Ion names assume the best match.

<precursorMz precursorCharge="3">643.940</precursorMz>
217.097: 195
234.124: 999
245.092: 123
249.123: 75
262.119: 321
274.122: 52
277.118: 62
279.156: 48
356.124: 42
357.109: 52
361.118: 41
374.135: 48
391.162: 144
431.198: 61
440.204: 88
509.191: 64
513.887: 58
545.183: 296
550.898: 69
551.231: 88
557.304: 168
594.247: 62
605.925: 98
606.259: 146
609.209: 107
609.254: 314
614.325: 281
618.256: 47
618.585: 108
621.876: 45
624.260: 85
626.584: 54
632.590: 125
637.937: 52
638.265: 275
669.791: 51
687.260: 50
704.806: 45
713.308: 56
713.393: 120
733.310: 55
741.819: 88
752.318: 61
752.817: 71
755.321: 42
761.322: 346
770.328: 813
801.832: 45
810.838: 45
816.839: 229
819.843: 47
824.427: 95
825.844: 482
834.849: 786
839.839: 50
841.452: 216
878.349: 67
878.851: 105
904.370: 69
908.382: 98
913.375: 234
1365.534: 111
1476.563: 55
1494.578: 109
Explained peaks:
- 234.124: a2
- 770.328: y15(2+)
- 834.849: y16(2+)
- 825.844: y16-H2O(2+)
- 761.322: y15-H2O(2+)
- 262.119: b2
- 614.325: y6
- 638.265: p-NH3(3+)
- 841.452: y8
- 557.304: y5
- 606.259: y17(3+) 13C
- 391.162: b3
- 245.092: b2-NH3
- 713.393: y7
- 908.382: y17(2+)
- 605.925: y17(3+)
- 824.427: y8-NH3
- 741.819: y14(2+)
- 249.123: internal FE-CO
- 277.118: internal FE
- 513.887: y15(3+)
- 713.308: y13(2+)
- 733.310: y14-NH3(2+)
- 637.937: p-H2O(3+)
- 669.791: y12(2+)
- 279.156: y5(2+)
- 374.135: b3-NH3
Call: NFEGGSSAWDQVGPGIDR with a calcium ion in place of two protons (+37.947 Da); the site is not settled (prob. 0.90)
Protein match: NADH-ubiquinone oxidoreductase 30.4 kDa subunit-like protein (CTHT_0043400, G0S8U1)
Neutral mass: 1928.798 Da

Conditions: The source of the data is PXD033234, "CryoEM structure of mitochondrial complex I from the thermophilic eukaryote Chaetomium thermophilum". The sample is from Thermochaetoides thermophila. The protease here was trypsin. Measured on Orbitrap Fusion Lumos (HCD).